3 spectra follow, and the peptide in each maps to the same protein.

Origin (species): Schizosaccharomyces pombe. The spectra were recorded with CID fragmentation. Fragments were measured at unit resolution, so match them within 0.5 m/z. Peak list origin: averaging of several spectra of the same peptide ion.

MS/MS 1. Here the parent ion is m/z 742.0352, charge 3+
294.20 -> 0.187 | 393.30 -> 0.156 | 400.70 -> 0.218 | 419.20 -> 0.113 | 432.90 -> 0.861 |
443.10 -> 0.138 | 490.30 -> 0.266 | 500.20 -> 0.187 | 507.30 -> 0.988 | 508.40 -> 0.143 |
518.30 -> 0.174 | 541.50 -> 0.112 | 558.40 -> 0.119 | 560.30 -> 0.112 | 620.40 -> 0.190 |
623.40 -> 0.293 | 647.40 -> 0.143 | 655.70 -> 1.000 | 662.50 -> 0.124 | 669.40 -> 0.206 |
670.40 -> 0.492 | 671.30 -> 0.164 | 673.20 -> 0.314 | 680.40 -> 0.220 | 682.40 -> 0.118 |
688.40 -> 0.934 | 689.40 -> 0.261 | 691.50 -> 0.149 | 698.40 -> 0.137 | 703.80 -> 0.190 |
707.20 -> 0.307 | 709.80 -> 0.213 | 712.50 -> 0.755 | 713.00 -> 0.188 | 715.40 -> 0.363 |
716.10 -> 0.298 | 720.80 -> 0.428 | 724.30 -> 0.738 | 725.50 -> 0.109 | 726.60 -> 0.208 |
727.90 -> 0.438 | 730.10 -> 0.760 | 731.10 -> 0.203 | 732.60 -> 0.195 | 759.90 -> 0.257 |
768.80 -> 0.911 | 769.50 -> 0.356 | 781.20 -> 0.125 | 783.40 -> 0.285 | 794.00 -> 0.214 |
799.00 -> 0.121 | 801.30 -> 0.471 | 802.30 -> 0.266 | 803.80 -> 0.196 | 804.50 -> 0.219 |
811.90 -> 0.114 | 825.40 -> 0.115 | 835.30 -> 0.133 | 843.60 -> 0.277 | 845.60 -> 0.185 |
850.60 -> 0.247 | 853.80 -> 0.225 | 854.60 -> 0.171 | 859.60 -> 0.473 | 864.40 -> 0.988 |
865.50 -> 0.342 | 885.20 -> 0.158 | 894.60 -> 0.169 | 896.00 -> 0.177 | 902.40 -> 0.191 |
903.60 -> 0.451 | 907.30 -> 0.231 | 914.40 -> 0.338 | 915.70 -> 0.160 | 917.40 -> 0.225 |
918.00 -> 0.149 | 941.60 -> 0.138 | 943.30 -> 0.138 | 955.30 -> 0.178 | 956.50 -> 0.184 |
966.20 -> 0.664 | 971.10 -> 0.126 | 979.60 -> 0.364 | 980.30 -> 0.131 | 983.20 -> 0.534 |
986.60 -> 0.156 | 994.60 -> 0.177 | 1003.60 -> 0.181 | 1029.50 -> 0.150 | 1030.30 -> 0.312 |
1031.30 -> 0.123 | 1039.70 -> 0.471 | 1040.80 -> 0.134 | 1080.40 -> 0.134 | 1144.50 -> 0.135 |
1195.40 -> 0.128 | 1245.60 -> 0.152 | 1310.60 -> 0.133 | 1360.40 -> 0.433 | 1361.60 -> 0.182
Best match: AM(ox)SIVGLLLDDTDPM(ox)INVM(ox)K
P(correct): 99%
Not ruled out: none in contention
Assignments: y2 at 294.20; y3 at 393.30; y4 at 507.30; y5 at 620.40; y7 at 864.40; y7^2 at 432.90; y8 at 979.60; y9 at 1080.40; y10 at 1195.40; y11 at 1310.60; y11^2 at 655.70; y12^2 at 712.50; y13^2 at 768.80; y14^2 at 825.40; y15^2 at 853.80; y16^2 at 903.60; y18^2 at 1003.60; b4 at 419.20; b5 at 518.30; b7 at 688.40; b8 at 801.30; b9 at 914.40; b10 at 1029.50; b11 at 1144.50; b12 at 1245.60; b12^2 at 623.40; b16^2 at 859.60; b18^2 at 966.20; b19^2 at 1039.70; b5-H2O at 500.20; b8-H2O at 783.40; y4 M+1 at 508.40; b7 M+1 at 689.40; b8 M+1 at 802.30; y7 M+1 at 865.50

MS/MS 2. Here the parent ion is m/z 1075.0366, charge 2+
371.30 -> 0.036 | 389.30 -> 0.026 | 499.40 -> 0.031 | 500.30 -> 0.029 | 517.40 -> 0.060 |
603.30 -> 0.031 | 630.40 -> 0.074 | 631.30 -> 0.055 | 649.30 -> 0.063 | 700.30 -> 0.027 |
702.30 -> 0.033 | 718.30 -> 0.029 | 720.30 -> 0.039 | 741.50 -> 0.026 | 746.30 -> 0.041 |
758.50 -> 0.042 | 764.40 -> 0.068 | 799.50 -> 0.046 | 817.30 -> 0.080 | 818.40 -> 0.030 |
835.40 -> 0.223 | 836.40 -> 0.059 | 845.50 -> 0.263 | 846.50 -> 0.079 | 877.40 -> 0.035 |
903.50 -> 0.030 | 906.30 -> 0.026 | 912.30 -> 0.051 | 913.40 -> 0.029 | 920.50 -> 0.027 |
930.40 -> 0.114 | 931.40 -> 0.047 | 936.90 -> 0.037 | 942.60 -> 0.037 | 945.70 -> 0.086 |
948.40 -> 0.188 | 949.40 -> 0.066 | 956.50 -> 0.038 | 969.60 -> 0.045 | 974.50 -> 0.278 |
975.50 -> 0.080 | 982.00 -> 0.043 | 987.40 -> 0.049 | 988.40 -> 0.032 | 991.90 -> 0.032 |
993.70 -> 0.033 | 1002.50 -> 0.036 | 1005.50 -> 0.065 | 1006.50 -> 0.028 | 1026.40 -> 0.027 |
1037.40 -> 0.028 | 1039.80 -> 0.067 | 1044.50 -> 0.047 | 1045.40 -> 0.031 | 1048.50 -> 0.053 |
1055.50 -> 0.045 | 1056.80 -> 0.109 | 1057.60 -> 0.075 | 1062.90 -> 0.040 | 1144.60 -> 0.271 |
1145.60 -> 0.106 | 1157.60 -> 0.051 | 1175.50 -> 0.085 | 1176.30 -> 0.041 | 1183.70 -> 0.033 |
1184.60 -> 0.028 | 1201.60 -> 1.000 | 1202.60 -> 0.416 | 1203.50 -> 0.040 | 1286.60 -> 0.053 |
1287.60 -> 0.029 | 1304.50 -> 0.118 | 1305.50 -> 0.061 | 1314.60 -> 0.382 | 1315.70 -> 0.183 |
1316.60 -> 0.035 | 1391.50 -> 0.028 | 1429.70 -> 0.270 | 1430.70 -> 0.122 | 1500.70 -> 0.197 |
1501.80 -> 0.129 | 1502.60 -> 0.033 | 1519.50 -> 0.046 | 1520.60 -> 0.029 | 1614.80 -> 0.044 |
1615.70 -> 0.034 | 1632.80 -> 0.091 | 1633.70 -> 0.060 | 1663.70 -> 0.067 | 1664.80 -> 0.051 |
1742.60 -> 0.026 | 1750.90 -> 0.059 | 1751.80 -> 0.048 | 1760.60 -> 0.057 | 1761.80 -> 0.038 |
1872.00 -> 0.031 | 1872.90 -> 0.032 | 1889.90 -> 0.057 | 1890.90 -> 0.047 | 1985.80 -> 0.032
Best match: APTESYADIGGLESQIQEIK
P(correct): 99%
Not ruled out: none in contention
Assignments: y3 at 389.30; y4 at 517.40; y5 at 630.40; y6 at 758.50; y7 at 845.50; y8 at 974.50; y10 at 1144.60; y11 at 1201.60; y12 at 1314.60; y13 at 1429.70; y14 at 1500.70; y16 at 1750.90; b6 at 649.30; b7 at 720.30; b8 at 835.40; b9 at 948.40; b10 at 1005.50; b12 at 1175.50; b13 at 1304.50; b16 at 1632.80; b18 at 1889.90; y8-H2O at 956.50; y11-H2O at 1183.70; b7-H2O at 702.30; b8-H2O at 817.30; b9-H2O at 930.40; b10-H2O at 987.40; b11-H2O at 1044.50; b12-H2O at 1157.60; b13-H2O at 1286.60; b16-H2O at 1614.80; a9 at 920.50; b8-H2O M+1 at 818.40; b8 M+1 at 836.40; y7 M+1 at 846.50; b9-H2O M+1 at 931.40; b9 M+1 at 949.40; y8 M+1 at 975.50; b10-H2O M+1 at 988.40; b10 M+1 at 1006.50; b11-H2O M+1 at 1045.40; y10 M+1 at 1145.60; b12 M+1 at 1176.30; y11 M+1 at 1202.60; b13-H2O M+1 at 1287.60; b13 M+1 at 1305.50; y12 M+1 at 1315.70; y13 M+1 at 1430.70; y14 M+1 at 1501.80; b16 M+1 at 1633.70; y16 M+1 at 1751.80; b18 M+1 at 1890.90

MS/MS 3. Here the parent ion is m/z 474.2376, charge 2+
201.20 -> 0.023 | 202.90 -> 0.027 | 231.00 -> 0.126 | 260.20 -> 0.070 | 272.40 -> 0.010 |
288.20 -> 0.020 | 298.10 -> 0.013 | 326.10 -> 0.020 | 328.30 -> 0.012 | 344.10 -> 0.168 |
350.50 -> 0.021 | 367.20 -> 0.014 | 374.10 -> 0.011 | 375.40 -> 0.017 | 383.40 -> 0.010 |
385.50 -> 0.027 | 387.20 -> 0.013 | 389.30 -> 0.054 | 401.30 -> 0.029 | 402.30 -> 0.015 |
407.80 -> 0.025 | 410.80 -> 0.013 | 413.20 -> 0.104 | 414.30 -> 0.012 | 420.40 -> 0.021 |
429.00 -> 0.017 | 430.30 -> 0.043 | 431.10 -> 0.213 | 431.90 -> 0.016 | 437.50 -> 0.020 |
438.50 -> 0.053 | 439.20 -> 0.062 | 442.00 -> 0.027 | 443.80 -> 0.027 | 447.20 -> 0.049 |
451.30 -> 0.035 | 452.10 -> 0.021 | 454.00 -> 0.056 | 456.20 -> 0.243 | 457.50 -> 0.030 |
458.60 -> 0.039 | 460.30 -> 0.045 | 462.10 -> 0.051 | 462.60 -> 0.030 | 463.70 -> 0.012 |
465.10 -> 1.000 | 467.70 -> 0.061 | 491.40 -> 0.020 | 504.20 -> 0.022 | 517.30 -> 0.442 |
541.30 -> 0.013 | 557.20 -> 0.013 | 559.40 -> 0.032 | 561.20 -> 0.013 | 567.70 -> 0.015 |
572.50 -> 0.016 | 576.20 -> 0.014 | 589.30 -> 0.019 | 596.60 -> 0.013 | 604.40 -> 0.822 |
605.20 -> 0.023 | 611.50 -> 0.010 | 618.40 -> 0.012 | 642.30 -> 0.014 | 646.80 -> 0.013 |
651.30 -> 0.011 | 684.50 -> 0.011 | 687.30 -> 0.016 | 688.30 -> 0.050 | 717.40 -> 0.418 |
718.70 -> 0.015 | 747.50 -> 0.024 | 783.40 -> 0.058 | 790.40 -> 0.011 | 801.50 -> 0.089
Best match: DDLSGAEIK
P(correct): 99%
Not ruled out: none in contention
Assignments: y2 at 260.20; y3 at 389.30; y5 at 517.30; y6 at 604.40; y7 at 717.40; b2 at 231.00; b3 at 344.10; b4 at 431.10; b6 at 559.40; b7 at 688.30; b8 at 801.50; b4-H2O at 413.20; b8-H2O at 783.40; prec-H2O^2 at 465.10; b4-H2O M+1 at 414.30

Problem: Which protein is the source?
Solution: 26S proteasome regulatory subunit 4 homolog (mts2, P36612).

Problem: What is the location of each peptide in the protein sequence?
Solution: AMSIVGLLLDDTDPMINVMK (162-181), APTESYADIGGLESQIQEIK (185-204), DDLSGAEIK (395-403).

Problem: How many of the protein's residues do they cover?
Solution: 49 out of 448 residues (11%).